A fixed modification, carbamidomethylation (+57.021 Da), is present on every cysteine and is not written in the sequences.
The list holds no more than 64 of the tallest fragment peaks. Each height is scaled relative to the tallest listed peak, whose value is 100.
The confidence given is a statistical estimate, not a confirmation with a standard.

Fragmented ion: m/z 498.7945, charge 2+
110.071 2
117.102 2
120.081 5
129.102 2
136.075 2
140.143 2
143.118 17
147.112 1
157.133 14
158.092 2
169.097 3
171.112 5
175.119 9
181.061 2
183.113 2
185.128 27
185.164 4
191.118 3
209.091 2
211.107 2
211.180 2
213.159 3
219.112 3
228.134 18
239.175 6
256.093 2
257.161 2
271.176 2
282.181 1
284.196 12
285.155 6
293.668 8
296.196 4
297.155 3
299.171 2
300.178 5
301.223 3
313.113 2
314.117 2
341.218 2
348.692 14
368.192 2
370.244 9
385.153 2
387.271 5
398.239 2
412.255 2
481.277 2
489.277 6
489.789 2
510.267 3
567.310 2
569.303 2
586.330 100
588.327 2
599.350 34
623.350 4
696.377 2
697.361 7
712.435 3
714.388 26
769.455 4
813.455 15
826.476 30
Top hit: GLGGLPDIVR [firm]
Molecular formula: C44H77N13O13; Theoretical neutral mass: 995.5764 Da; Mass error: -1.9 ppm; Explained intensity: 33%; Backbone bonds with an ion: 6 of 9; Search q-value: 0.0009; Protein match: Ubiquitin carboxyl-terminal hydrolase 5 (USP5, P45974); Protein positions: 135-144; Measured neutral mass: 995.574 Da; Termini: one end was not made by the enzyme
Fragment assignments: [(143.118, "a2"), (158.092, "y1-NH3"), (171.112, "b2"), (175.119, "y1"), (228.134, "b3"), (257.161, "y2-NH3"), (285.155, "b4"), (300.178, "y5^2+"), (341.218, "int(LGGL)"), (370.244, "y3-NH3"), (387.271, "y3"), (398.239, "b5"), (489.789, "precursor-H2O^2+"), (599.350, "y5"), (712.435, "y6"), (769.455, "y7"), (826.476, "y8")]

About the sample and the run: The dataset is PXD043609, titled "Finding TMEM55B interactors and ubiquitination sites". The sample was taken from Homo sapiens. The study asks how the lysosomal protein TMEM55B coordinates cellular responses to oxidative stress. GFP-tagged TMEM55B (wild type or the PPXY-motif mutant P66A) was immunoprecipitated from U2OS cells treated with or without sodium arsenite, and the interactors and ubiquitination sites of TMEM55B were identified by mass spectrometry. Digest: trypsin. The measurements used Orbitrap Fusion Lumos as the mass spectrometer and HCD for fragmentation.